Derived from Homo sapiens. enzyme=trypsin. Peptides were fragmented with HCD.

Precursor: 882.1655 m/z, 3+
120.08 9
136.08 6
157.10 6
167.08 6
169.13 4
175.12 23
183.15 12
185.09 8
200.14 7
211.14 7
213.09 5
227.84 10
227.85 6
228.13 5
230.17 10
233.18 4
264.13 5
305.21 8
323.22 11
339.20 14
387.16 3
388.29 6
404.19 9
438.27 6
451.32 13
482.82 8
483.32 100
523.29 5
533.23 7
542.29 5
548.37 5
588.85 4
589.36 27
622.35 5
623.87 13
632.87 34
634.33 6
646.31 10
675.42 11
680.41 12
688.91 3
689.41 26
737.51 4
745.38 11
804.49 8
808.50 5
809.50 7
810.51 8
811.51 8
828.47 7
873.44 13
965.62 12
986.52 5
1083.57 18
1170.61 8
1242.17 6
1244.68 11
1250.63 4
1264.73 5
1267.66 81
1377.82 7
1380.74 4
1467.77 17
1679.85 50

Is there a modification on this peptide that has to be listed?
The answer is yes: a TMTpro tag on the N-terminus and a TMTpro tag on K1.

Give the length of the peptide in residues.
Its length is 18 residues.

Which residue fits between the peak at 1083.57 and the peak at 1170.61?
For a gap of 87.04, the match is serine (S), with residue mass 87.03.

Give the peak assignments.
175.12 = y1; 404.19 = y3; 533.23 = y4; 646.31 = y5; 745.38 = y6; 873.44 = y7; 986.52 = y8; 1083.57 = y9; 542.29 = y9²⁺; 1170.61 = y10; 1267.66 = y11; 634.33 = y11²⁺; 1380.74 = y12; 1467.77 = y13; 1679.85 = y15; 737.51 = b1; 965.62 = b3; 483.32 = b3²⁺; 589.36 = b5²⁺; 1264.73 = b6; 632.87 = b6²⁺; 1377.82 = b7; 689.41 = b7²⁺; 387.16 = y3-NH3; 1250.63 = y11-NH3; 623.87 = b6-H2O²⁺; 680.41 = b7-H2O²⁺; 157.10 = int(PS-CO); 167.08 = int(PS-H2O); 183.15 = int(IP-CO); 185.09 = int(PS); 200.14 = int(QV-CO); 211.14 = int(IP); 213.09 = int(DP); 228.13 = int(QV); 339.20 = int(PIQ); 438.27 = int(PIQV); 523.29 = int(PSPIQ); 622.35 = int(PSPIQV); 305.21 = whole tag

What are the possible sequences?
[TMTpro]-K[TMTpro]LDPDSIPSPIQVIENDR
How sure: 0.99

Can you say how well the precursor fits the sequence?
Taking 882.1649 as the calculated m/z, the error equals +0.7 ppm.